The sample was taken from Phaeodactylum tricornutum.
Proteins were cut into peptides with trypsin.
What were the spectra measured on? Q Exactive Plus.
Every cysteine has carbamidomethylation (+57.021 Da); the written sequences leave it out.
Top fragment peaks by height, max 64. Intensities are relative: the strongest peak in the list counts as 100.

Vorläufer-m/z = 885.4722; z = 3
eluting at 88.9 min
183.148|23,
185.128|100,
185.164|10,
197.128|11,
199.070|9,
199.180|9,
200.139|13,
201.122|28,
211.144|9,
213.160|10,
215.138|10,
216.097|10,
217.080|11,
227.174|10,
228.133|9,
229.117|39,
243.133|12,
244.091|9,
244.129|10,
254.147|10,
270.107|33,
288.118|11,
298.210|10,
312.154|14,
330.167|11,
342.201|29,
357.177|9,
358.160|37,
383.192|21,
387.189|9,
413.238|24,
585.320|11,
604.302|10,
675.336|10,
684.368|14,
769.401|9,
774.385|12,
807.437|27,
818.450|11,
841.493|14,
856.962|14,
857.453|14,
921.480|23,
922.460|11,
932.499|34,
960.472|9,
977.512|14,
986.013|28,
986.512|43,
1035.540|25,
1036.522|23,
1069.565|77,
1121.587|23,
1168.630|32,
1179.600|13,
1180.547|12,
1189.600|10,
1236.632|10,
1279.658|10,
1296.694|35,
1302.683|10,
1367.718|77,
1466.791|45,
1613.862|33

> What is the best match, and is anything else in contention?
ALLDTAVEEVFVAQVHNLEQSTLK
Confidence: almost certain

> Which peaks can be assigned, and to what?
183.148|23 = none,
185.128|100 = b2,
185.164|10 = none,
197.128|11 = int TL-H2O,
199.070|9 = int DT-H2O,
199.180|9 = int LL-CO,
200.139|13 = int QV-CO,
201.122|28 = int LD-CO,
211.144|9 = none,
213.160|10 = none,
215.138|10 = int TL,
216.097|10 = int QS,
217.080|11 = int DT,
227.174|10 = int LL,
228.133|9 = int QV,
229.117|39 = int LD,
243.133|12 = int LE,
244.091|9 = none,
244.129|10 = none,
254.147|10 = none,
270.107|33 = int DTA-H2O,
288.118|11 = int DTA,
298.210|10 = b3,
312.154|14 = int LDT-H2O,
330.167|11 = int LDT,
342.201|29 = int LLD,
357.177|9 = int NLE,
358.160|37 = int VEE,
383.192|21 = none,
387.189|9 = int DTAV,
413.238|24 = b4,
585.320|11 = b6,
604.302|10 = none,
675.336|10 = none,
684.368|14 = y12^2+,
769.401|9 = none,
774.385|12 = none,
807.437|27 = y14^2+,
818.450|11 = y7,
841.493|14 = none,
856.962|14 = y15^2+,
857.453|14 = none,
921.480|23 = y16^2+,
922.460|11 = none,
932.499|34 = y8,
960.472|9 = none,
977.512|14 = y17-NH3^2+,
986.013|28 = y17^2+,
986.512|43 = y17^2+ 13C,
1035.540|25 = y18^2+,
1036.522|23 = none,
1069.565|77 = y9,
1121.587|23 = y20^2+,
1168.630|32 = y10,
1179.600|13 = none,
1180.547|12 = none,
1189.600|10 = b22-NH3^2+,
1236.632|10 = none,
1279.658|10 = y11-NH3,
1296.694|35 = y11,
1302.683|10 = none,
1367.718|77 = y12,
1466.791|45 = y13,
1613.862|33 = y14

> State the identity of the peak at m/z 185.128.
Assignment for m/z 185.128: b2, i.e. the first 2 residues (AL), charge 1+.